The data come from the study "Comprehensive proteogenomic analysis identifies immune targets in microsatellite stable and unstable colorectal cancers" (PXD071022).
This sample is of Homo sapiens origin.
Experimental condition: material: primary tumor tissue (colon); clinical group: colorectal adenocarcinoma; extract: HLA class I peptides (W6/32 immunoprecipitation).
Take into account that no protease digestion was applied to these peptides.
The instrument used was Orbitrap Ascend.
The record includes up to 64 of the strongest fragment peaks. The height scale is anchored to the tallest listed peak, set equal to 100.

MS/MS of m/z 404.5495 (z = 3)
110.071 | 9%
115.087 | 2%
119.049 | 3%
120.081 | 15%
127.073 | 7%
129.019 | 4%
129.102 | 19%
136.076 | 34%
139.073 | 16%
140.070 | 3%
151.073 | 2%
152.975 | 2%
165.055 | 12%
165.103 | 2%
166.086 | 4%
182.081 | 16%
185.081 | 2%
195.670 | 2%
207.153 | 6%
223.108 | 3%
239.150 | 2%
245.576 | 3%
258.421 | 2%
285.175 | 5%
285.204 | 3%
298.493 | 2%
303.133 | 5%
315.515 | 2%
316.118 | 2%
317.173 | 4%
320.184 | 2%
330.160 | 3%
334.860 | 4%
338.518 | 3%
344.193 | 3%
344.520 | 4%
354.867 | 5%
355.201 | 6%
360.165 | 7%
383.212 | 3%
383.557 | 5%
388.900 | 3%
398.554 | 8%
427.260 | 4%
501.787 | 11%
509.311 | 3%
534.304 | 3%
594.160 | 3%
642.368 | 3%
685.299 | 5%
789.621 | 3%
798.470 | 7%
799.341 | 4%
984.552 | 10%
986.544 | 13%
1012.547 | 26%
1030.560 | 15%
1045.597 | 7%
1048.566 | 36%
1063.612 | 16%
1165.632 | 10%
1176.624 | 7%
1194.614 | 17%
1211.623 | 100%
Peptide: RKKNDRMTY (high)
Mass error: +2.1 ppm | Bond coverage: 6 of 8 | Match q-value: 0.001 | From protein: ETS-related transcription factor Elf-5 (ELF5, Q9UKW6) | Position in protein: 218-226 | Precursor neutral mass: 1210.627 Da | Order not fixed by the main ion series: R1-K2, M7-T8
Peak identities:
imm. Y: 136.076
y1: 182.081
b3++: 207.153
b2: 285.204
b5: 642.368
y5: 685.299
b6: 798.470
y6: 799.341
b8-H2O: 1012.547
b8: 1030.560